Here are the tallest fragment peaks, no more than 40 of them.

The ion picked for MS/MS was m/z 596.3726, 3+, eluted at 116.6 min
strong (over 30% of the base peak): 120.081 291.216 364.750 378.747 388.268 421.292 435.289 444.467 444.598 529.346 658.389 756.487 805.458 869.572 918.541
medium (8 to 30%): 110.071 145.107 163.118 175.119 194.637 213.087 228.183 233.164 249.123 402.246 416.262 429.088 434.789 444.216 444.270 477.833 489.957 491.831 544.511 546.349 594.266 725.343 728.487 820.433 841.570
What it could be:
1) (+144.10)-EK(+144.10)PLLIFEILQR, 99%
Modified residues: an iTRAQ 4-plex tag on the N-terminus and an iTRAQ 4-plex tag on K2
Precursor mass error: -0.0 ppm
Intensity explained: 57%
From protein: RNA polymerase II-associated protein 3 (RPAP3, Q9H6T3)
Organism: Homo sapiens
Neutral mass: 1786.096 Da
Order not shown by the fragments: E1-K2, P3-L4, L10-Q11
Annotated peaks:
120.081	imm. F
175.119	y1
378.747	b4 2+
416.262	y3
435.289	b5 2+
491.831	b6 2+
529.346	y4
546.349	b2
658.389	y5
728.487	a4
756.487	b4
805.458	y6
841.570	a5
869.572	b5
918.541	y7

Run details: The sample is from Homo sapiens. The sample: strain: HCT116; material: cells; health: colorectal cancer; itraq mix: metastatic clone (116, 117) vs non-metastatic parent clone (114, 115). Peptides were produced with trypsin as the protease. The instrument was LTQ Orbitrap Velos.